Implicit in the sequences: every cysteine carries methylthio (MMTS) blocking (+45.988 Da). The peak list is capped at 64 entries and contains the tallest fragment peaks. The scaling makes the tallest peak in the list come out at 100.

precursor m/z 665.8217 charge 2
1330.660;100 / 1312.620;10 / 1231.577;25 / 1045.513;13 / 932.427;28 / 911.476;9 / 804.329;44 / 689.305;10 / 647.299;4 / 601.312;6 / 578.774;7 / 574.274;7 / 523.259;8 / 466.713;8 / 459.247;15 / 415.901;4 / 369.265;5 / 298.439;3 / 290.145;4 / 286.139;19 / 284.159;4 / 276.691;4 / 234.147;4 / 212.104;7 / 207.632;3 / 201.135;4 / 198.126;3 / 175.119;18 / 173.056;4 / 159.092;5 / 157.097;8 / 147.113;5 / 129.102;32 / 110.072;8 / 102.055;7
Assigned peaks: 102.055 -> E immonium; 110.072 -> H immonium; 129.102 -> a2; 157.097 -> b2; 175.119 -> y1; 286.139 -> b3; 459.247 -> y3; 466.713 -> y7^2; 523.259 -> y8^2; 574.274 -> y4; 578.774 -> b10^2; 689.305 -> y5; 804.329 -> y6; 932.427 -> y7; 1045.513 -> y8; 1231.577 -> y10
Assignment: VGELKDDDFHR (confident, 99%)
Mass error: -1.9 ppm; Bond coverage: 9 of 10; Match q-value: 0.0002; Neutral mass: 1329.629 Da; Residues the ladder does not order: F9-H10

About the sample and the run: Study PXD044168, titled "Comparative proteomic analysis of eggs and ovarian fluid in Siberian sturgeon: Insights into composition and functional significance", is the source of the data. Biological source: Acipenser baerii. Cleavage enzyme: trypsin. The instrument was Orbitrap Exploris 480.